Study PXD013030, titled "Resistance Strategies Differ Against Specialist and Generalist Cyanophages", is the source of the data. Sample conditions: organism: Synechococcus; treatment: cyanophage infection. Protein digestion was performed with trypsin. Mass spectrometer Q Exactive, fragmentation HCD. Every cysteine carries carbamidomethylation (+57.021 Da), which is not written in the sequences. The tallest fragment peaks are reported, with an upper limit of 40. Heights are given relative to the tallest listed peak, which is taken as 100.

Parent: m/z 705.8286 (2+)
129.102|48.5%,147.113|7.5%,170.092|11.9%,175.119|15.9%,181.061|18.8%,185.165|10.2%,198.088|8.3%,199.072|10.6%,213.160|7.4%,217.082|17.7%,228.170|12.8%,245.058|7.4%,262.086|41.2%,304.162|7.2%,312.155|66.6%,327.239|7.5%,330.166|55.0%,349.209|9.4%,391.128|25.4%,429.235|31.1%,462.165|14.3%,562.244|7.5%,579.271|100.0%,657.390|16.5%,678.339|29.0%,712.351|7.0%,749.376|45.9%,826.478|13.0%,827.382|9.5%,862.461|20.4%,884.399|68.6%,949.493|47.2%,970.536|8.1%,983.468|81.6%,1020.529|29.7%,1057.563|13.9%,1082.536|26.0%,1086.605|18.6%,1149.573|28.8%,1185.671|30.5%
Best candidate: NM[Oxidation]EASLAVPCFR
Match probability: 99%
Lower-ranked matches: none
PTMs: oxidation on M2
Precursor mass error: -0.4 ppm
Peak identities:
y1 175.119
b2-CH4SO 198.088
b2-NH3 245.058
b2 262.086
b3 391.128
b4 462.165
y4-NH3 562.244
y4 579.271
y5 678.339
y6 749.376
y7 862.461
y8 949.493
y9 1020.529
y10 1149.573
Probably mixed in: DTLVVGDDTFTTK [z=2] - y1 147.113, b2 217.082, b3 330.166, y3 349.209, b4 429.235, y6 712.351, y7 827.382, y8 884.399, y9 983.468, y10 1082.536